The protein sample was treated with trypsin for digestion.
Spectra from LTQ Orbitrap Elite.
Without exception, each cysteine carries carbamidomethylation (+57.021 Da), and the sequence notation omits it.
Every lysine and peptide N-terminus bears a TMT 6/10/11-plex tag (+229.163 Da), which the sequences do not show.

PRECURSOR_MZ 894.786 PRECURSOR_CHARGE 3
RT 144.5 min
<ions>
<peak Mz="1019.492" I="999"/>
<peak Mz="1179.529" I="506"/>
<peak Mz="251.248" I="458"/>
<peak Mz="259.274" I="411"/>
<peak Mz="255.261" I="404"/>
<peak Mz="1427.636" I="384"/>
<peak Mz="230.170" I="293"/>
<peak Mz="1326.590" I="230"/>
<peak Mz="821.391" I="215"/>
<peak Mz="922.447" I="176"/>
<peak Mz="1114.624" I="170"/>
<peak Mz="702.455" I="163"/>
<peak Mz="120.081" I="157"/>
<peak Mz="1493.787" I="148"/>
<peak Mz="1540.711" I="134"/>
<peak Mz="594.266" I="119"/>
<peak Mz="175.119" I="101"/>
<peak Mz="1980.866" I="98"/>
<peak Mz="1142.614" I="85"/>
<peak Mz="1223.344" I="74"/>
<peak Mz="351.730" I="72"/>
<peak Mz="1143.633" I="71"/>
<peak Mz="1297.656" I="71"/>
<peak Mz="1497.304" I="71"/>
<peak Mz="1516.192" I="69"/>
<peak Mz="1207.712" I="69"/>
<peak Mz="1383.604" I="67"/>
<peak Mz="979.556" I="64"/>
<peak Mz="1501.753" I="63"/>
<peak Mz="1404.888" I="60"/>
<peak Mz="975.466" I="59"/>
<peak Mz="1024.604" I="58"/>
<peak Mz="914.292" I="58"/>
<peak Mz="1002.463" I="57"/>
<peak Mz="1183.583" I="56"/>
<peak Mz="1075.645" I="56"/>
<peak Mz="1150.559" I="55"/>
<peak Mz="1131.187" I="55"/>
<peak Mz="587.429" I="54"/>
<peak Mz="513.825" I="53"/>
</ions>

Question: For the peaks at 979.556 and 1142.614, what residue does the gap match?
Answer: Difference 163.058, in line with tyrosine (Y) (residue mass 163.063).

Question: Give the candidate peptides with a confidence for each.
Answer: KDGYGYLTFCPTNLGTTCR [99%]

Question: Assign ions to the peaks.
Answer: 120.08: imm(F), 175.12: y1, 230.17: cleaved tag, 351.73: b2^2+, 587.43: b1, 594.27: y5, 702.46: b2, 821.39: y7, 922.45: y8, 979.56: b5, 1002.46: y9-NH3, 1019.49: y9, 1114.62: a6, 1142.61: b6, 1179.53: y10, 1326.59: y11, 1427.64: y12, 1540.71: y13

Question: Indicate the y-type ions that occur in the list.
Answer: y1, y5, y7, y8, y9, y10, y11, y12 and y13.